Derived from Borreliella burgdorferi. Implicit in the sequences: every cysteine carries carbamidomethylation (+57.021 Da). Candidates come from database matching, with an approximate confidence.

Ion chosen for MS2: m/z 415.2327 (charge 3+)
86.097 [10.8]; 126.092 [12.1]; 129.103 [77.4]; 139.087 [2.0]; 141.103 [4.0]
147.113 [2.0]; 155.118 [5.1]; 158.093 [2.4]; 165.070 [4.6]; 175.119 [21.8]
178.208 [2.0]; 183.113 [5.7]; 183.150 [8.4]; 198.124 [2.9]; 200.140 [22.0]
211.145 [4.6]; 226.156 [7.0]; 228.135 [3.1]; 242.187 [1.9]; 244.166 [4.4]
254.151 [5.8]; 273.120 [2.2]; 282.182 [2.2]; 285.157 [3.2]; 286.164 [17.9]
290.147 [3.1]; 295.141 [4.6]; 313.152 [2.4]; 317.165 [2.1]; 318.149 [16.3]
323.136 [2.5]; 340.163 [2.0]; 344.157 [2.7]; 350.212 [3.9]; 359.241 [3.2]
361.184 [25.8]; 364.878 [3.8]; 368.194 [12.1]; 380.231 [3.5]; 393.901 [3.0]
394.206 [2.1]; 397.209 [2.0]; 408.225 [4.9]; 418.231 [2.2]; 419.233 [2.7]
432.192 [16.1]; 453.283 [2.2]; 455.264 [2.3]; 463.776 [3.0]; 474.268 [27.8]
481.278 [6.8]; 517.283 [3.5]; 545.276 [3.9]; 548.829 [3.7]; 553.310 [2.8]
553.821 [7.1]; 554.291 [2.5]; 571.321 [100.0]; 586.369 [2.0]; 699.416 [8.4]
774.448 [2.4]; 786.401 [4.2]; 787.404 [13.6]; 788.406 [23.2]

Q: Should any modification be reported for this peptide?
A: Yes. Mods: acetylation on the N-terminus and oxidation on M1.

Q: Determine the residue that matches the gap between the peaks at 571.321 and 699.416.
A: With a residue mass of 128.095, lysine (K) matches the gap of 128.095.

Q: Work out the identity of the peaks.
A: 175.119 is y1 +R | 290.147 is y2 +D | 361.184 is y3 +A | 474.268 is y4 +L | 571.321 is y5 +P | 286.164 is y5 2+ | 699.416 is y6 +K | 350.212 is y6 2+ | 463.776 is y8 2+ +NI | 318.149 is b2 +[Acetyl]-M[Oxidation]K | 432.192 is b3 +N | 545.276 is b4 +I | 158.093 is y1-NH3 | 273.120 is y2-NH3 | 344.157 is y3-NH3 | 553.310 is y5-H2O | 554.291 is y5-NH3 | 455.264 is y8-NH3 2+ | 254.151 is b2-CH4SO | 368.194 is b3-CH4SO | 481.278 is b4-CH4SO | 517.283 is a4 | 393.901 is precursor-CH4SO 3+ | 183.150 is int(PL-CO) | 200.140 is int(NI-CO) | 211.145 is int(PL) | 226.156 is int(KP) | 228.135 is int(NI) | 242.187 is int(IK) | 282.182 is int(PLA) | 397.209 is int(PLAD) | 453.283 is int(NIKP) | 86.097 is immonium L/I

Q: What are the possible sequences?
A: [Acetyl]-M[Oxidation]KNIKPLADR (prob. 99%)

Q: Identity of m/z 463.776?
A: Assignment for m/z 463.776: y8 2+, i.e. the last 8 residues (NIKPLADR), charge 2+.